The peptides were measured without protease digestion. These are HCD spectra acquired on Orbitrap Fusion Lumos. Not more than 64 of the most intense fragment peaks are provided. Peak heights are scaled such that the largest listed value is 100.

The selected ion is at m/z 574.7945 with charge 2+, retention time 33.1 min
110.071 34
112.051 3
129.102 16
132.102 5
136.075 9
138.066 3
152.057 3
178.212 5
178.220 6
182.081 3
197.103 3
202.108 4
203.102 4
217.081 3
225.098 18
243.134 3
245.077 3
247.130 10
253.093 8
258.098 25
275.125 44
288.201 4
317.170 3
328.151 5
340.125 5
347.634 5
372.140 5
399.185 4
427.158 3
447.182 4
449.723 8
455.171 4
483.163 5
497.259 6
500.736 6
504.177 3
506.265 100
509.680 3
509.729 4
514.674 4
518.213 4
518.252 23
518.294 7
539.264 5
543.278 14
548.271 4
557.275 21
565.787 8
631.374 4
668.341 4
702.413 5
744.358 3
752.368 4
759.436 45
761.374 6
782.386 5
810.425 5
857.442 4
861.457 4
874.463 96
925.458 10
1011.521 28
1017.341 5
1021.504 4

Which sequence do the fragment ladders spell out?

With m/z 574.7945 and charge 2+, the precursor has a neutral mass of 1147.574 Da.

y-ion series, C-terminus onward, starting at 19.018 (water plus a proton):
y1 132.102: +113.084 = L/I
y2 288.201: +156.099 = R
y4 518.294: +230.093 = a gap that fits E + T, or M + V (order open)
y5 631.374: +113.080 = L/I
y6 702.413: +71.039 = A
y7 759.436: +57.023 = G
y8 874.463: +115.027 = D
y9 1011.521: +137.058 = H
Taking the last y ion from MH+ leaves 137.06 = H

With a proton (1.007) as the starting point, the b ladder from the N-terminus reads:
b2 275.125: +274.118 = maybe H + H
b? 518.213: +243.088 = a gap that fits D + Q, or E + N, or G + W (order open)

The steps fix HHDGAL[230.093 Da]RL, where a mass stands for residues that they leave open. Mass does not tell L from I, so L stands for either.

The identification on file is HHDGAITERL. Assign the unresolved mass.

230.093: TE, 230.090 by calculation
Peptide mass: 1147.573 Da (calculated).

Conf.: 99%
Peak assignments: [(506.265, "y9++"), (874.463, "y8"), (759.436, "y7"), (275.125, "b2"), (110.071, "immonium H"), (1011.521, "y9"), (225.098, "int. HD-CO"), (247.130, "a2"), (253.093, "int. HD"), (565.787, "p-H2O++"), (518.294, "y4"), (497.259, "y9-H2O++"), (500.736, "b9-NH3++"), (702.413, "y6"), (372.140, "b3-H2O"), (132.102, "y1"), (288.201, "y2"), (631.374, "y5"), (857.442, "y8-NH3"), (518.213, "b5")]